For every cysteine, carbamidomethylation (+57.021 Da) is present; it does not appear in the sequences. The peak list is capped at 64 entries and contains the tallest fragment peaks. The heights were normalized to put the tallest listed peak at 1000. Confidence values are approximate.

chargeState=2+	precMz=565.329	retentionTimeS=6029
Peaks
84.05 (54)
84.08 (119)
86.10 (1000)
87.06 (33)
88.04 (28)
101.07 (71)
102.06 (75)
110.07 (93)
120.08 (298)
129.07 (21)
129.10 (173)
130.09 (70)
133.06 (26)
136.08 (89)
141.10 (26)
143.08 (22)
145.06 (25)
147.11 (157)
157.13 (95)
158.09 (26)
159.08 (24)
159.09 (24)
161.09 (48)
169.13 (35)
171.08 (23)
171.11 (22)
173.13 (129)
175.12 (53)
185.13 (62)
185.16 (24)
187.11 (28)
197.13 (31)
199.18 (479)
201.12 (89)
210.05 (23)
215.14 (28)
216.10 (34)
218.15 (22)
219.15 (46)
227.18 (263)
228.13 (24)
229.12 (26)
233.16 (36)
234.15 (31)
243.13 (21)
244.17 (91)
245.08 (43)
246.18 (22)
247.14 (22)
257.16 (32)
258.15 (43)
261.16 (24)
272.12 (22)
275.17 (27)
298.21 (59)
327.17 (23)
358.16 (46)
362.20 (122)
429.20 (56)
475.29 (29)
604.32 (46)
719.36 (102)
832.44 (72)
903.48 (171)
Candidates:
1. ILAIDELSQK, 0.99
PTMs: none
Chemical formula: C50H88N12O17
Theoretical neutral mass: 1128.6390 Da
Intensity explained: 74%
Bonds covered: 8 of 9
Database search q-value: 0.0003
Protein: Domain of unknown function WSN domain-containing protein (CELE_M70.1, U4PFG4)
Location: 700-709
Neutral mass: 1128.643 Da
Annotation: 86.10 (imm. L/I), 199.18 (a2), 227.18 (b2), 129.10 (y1-H2O), 903.48 (y8), 147.11 (y1), 173.13 (internal LS-CO), 362.20 (y3), 84.08 (imm. K-NH3), 719.36 (y6), 157.13 (internal LA-CO), 201.12 (internal LS), 102.06 (imm. E), 832.44 (y7), 101.07 (imm. Q), 130.09 (y1-NH3), 185.13 (internal LA), 298.21 (b3), 429.20 (internal AIDE), 84.05 (imm. E-H2O), 604.32 (y5), 358.16 (internal IDE), 258.15 (y2-NH3), 245.08 (internal DE), 216.10 (internal SQ), 257.16 (y2-H2O), 475.29 (y4), 88.04 (imm. D), 215.14 (internal EL-CO), 275.17 (y2), 229.12 (internal ID), 243.13 (internal EL)

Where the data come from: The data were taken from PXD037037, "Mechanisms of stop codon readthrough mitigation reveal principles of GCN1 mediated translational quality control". The study's record names Caenorhabditis elegans and Homo sapiens. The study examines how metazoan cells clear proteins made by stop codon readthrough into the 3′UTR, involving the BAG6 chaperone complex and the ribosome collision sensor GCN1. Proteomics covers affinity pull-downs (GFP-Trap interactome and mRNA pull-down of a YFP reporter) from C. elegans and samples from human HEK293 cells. Worm lysates were used for GFP-Trap or UV-crosslinked biotinylated-probe mRNA pull-down. Bound proteins were digested on-bead with the iST kit (trypsin) and measured label-free on a Q Exactive HF. The enzyme used for digestion was trypsin. Mass spectrometer: Q Exactive HF. Fragmentation method: HCD.